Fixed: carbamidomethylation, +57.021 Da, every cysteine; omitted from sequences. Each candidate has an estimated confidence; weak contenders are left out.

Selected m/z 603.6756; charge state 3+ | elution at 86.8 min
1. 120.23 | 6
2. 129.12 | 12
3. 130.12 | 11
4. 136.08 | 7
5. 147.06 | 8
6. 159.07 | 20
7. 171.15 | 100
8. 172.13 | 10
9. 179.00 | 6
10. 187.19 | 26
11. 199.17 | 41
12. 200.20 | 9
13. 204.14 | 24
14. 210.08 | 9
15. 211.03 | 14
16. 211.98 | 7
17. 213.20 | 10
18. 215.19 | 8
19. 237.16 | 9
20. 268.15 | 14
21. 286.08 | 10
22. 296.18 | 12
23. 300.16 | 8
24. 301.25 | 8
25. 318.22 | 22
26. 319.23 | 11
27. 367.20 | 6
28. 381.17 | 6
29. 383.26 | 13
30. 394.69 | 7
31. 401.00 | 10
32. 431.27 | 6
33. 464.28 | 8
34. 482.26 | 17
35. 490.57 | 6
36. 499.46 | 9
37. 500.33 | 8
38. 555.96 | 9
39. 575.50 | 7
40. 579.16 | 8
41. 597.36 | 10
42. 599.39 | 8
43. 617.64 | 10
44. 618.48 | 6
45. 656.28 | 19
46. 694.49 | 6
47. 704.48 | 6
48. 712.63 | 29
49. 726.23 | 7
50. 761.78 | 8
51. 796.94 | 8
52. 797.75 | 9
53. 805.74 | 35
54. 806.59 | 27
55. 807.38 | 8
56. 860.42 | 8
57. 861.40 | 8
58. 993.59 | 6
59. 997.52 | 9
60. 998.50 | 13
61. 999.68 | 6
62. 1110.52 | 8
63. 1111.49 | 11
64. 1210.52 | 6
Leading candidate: VVSVLTVLHQDWLNGK via the M+1 peak
ID confidence: strong
Competing matches: MRPWKDPPSDLLLLK [very weak]
Mods: none | Monoisotopic mass: 1806.9992 Da | Share of listed intensity explained: 50%
Ions assigned (best match): y1-H2O (129.12), y1 (147.06), imm W (159.07), a2 (171.15), y2-NH3 (187.19), b2 (199.17), y2 (204.14), b3-H2O (268.15), b3 (286.08), y3 (318.22), y4 (431.27), y8^2 (499.46), y9^2 (555.96), y11^2 (656.28), y12^2 (712.63), y14^2 (805.74), y7 (860.42), y8 (997.52), y9 (1110.52)

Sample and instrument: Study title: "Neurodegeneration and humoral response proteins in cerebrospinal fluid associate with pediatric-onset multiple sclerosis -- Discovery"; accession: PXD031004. Sample from Homo sapiens. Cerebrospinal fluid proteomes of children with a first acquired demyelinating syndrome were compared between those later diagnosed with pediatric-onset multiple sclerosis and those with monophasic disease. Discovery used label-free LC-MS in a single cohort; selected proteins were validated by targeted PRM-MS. Sample conditions: material: cerebrospinal fluid; time: first demyelinating attack. Proteins were digested with trypsin. Mass spectrometer used: Orbitrap Fusion. Expect fragment mass errors of up to 0.5 m/z.